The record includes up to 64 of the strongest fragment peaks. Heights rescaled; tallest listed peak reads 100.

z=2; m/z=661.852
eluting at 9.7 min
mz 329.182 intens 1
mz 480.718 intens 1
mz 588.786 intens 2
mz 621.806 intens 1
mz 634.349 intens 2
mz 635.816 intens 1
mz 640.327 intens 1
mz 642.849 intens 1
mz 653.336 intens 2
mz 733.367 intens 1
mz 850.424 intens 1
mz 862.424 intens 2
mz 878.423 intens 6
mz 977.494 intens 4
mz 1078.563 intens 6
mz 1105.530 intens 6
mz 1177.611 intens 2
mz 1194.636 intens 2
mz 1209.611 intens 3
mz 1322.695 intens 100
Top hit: LMGAYRGEVQAK
How sure: confident
Elemental formula: C57H95N17O17S
Share of listed intensity explained: 90%
Bond coverage: 6 of 11
Protein match: ATP synthase F1, delta subunit (AM587_10004039, W2HKT2)
Protein positions: 147-158
Organism: Phytophthora nicotianae
Residues whose order the peaks leave open: G3-E8
Ions assigned: 329.182 = y3-NH3, 588.786 = b11²⁺, 653.336 = parent-NH3²⁺, 850.424 = a8, 878.423 = b8, 977.494 = b9, 1078.563 = y10, 1105.530 = b10, 1209.611 = y11, 1322.695 = parent

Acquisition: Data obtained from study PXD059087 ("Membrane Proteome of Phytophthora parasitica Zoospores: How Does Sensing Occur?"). The sample was sourced from Phytophthora nicotianae. Conditions of this sample: material: zoospore flagella membrane fraction; time: zoospore stage; medium: V8 liquid medium, then 2% water agar for 7 days, zoospores released in water; extract: membrane-enriched (Mem-PER), SDS-PAGE gel band in-gel tryptic digest. The peptides come from proteins digested with trypsin. Acquisition instrument: timsTOF Pro.